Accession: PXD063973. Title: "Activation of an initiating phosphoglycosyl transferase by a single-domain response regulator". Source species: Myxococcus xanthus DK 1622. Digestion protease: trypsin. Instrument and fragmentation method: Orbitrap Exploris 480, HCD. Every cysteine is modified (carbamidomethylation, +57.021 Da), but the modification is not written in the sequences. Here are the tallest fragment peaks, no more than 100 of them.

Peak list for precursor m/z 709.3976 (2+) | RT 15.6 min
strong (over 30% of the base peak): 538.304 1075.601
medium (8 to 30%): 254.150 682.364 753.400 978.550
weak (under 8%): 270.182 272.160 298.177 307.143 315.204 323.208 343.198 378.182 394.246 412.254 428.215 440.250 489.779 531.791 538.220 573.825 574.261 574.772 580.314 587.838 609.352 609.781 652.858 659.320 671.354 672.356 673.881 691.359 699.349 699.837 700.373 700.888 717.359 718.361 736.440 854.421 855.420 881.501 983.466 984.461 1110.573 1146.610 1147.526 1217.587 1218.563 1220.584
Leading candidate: LSAAPPKAPANRPGA
Certainty: 99%
Not ruled out: -
Modifications: none; Calculated monoisotopic mass: 1416.7837 Da; Source protein: histidine kinase (MXAN_0612, Q1DEP3); Residues: 709-723; Organism: Myxococcus xanthus; Residues the ladder does not order: S2-A3, P9-R12, P13-A15
Peak identities:
- 538.304: y11++
- 1075.601: y11
- 978.550: y10
- 682.364: y7
- 254.150: b3-H2O
- 753.400: y8
- 272.160: b3
- 323.208: internal PPK
- 343.198: b4
- 573.825: y12++
- 489.779: y10++
- 652.858: y14++
- 736.440: b8
- 315.204: a4
- 587.838: b12++
- 700.888: parent-NH3++
- 394.246: internal APPK
- 881.501: y9
- 440.250: b5
- 412.254: a5